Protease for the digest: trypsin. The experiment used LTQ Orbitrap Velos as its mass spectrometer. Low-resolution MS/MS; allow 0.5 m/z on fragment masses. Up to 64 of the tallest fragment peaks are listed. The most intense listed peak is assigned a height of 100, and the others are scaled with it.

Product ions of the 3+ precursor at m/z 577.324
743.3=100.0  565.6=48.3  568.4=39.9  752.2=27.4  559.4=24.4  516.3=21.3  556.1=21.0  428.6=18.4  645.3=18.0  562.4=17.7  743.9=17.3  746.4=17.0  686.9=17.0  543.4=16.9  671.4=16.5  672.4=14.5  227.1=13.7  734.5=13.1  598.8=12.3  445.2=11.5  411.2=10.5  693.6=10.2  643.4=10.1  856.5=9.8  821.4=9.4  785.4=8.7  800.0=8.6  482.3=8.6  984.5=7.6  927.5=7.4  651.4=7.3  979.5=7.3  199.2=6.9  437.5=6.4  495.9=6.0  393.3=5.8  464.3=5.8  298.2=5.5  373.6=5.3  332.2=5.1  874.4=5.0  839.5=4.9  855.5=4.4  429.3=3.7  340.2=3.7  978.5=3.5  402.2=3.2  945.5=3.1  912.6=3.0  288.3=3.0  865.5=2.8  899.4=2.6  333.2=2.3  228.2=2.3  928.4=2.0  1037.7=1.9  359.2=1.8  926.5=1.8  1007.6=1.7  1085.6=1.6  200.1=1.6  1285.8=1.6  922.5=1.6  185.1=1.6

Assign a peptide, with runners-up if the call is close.
ILLANFLAQTEALM(ox)R(+10) - 99%

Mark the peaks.
185.1 y1
199.2 a2
227.1 b2
332.2 y2
340.2 b3
411.2 b4
428.6 b8^2 or y7-18^2
445.2 y3
464.3 y8-18^2
516.3 y4
543.4 b10^2
598.8 b11-18^2
643.4 b12^2
645.3 y5
651.4 y11-18^2
686.9 y12-18^2
743.3 y13-18^2
746.4 y6
752.2 y13^2
785.4 b7
800.0 y14-18^2
839.5 b8-17
856.5 b8
874.4 y7
927.5 y8-18
928.4 y8-18 13C
945.5 y8
984.5 b9
1085.6 b10
1285.8 b12